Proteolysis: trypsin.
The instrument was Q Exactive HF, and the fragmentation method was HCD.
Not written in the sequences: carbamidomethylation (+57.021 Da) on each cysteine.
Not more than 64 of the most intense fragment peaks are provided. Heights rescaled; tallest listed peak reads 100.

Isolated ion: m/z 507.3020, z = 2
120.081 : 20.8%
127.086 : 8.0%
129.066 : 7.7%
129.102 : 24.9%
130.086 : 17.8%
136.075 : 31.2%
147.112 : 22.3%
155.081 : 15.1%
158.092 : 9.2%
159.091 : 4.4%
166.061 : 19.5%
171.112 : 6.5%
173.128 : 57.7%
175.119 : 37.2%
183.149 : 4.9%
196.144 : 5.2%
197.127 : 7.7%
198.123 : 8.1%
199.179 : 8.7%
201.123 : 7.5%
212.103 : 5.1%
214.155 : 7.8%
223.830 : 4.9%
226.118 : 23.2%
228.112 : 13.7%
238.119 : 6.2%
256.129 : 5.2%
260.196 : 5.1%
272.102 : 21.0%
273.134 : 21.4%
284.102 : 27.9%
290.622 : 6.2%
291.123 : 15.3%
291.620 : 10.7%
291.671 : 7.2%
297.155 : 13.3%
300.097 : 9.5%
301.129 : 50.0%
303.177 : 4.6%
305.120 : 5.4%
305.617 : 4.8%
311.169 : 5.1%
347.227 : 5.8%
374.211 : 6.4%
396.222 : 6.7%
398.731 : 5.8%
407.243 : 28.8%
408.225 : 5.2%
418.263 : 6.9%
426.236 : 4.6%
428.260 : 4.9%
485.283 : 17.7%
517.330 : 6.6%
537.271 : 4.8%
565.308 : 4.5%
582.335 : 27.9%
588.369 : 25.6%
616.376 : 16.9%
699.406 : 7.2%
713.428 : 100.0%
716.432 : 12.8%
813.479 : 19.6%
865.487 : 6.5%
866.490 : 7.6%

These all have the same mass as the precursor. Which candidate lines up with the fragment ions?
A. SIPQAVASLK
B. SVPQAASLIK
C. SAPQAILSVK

It is A, SIPQAVASLK.

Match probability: 0.99
Annotated peaks:
| m/z | ion |
|---|---|
| 129.102 | y(1)-H2O |
| 130.086 | y(1)-NH3 |
| 147.112 | y(1) |
| 173.128 | a(2) |
| 201.123 | b(2) |
| 260.196 | y(2) |
| 297.155 | int PQA |
| 347.227 | y(3) |
| 396.222 | int PQAV |
| 398.731 | y(8)-NH3++ |
| 407.243 | y(8)++ |
| 408.225 | b(4)-H2O |
| 418.263 | y(4) |
| 426.236 | b(4) |
| 517.330 | y(5) |
| 588.369 | y(6) |
| 699.406 | y(7)-NH3 |
| 716.432 | y(7) |
| 813.479 | y(8) |